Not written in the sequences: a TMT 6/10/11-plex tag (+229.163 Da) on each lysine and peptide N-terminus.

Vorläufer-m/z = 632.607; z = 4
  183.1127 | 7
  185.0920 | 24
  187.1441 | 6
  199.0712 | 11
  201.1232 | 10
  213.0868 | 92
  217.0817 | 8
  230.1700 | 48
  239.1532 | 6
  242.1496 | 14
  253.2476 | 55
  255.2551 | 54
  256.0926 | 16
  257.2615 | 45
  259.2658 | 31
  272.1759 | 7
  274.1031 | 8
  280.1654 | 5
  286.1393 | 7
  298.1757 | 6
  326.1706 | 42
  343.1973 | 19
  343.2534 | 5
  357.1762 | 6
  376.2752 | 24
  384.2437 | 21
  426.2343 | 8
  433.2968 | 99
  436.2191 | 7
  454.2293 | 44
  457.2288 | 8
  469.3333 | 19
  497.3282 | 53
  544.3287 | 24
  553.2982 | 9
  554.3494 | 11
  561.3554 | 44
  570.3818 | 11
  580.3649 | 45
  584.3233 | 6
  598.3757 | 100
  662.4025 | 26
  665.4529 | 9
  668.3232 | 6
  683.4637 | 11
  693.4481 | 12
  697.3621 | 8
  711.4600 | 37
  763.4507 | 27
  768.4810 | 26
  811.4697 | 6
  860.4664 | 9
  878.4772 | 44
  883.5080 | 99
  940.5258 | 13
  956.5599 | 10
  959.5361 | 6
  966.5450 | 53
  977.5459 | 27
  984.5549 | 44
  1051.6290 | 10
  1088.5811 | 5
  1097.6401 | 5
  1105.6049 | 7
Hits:
1) PGLTIGDTIPDLQVDTTQGK (0.98)
Chemical formula: C105[13C]8H189N25[15N]2O37
Monoisotopic mass: 2526.3947 Da
Explained intensity: 78%
Cleavages seen: 16 of 19
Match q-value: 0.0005
Species: Pisum sativum
Precursor neutral mass: 2526.399 Da
Residues whose order the peaks leave open: P1-G2, P10-L12
Matched peaks:
m/z 376.2752: y1
m/z 433.2968: y2
m/z 561.3554: y3
m/z 662.4025: y4
m/z 763.4507: y5
m/z 878.4772: y6
m/z 977.5459: y7
m/z 1105.6049: y8
m/z 384.2437: b2
m/z 497.3282: b3
m/z 598.3757: b4
m/z 711.4600: b5
m/z 768.4810: b6
m/z 883.5080: b7
m/z 984.5549: b8
m/z 1097.6401: b9
m/z 544.3287: y3-NH3
m/z 860.4664: y6-H2O
m/z 959.5361: y7-H2O
m/z 1088.5811: y8-NH3
m/z 580.3649: b4-H2O
m/z 693.4481: b5-H2O
m/z 966.5450: b8-H2O
m/z 469.3333: a3
m/z 570.3818: a4
m/z 683.4637: a5
m/z 956.5599: a8
m/z 185.0920: internal PD-CO
m/z 199.0712: internal DT-H2O
m/z 213.0868: internal PD
m/z 217.0817: internal DT
m/z 242.1496: internal LQ
m/z 256.0926: internal GDT-H2O
m/z 274.1031: internal GDT
m/z 286.1393: internal IGD
m/z 326.1706: internal IPD
m/z 357.1762: internal DLQ
m/z 454.2293: internal PDLQ
m/z 553.2982: internal PDLQV
m/z 668.3232: internal PDLQVD
m/z 230.1700: tag ion

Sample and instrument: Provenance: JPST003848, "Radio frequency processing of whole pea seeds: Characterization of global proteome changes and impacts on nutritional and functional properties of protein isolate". Material from Lathyrus oleraceus subsp. oleraceus was analysed. Recorded for this sample: material: seed protein isolate. Digestion of the proteins employed trypsin. MS used: Q Exactive.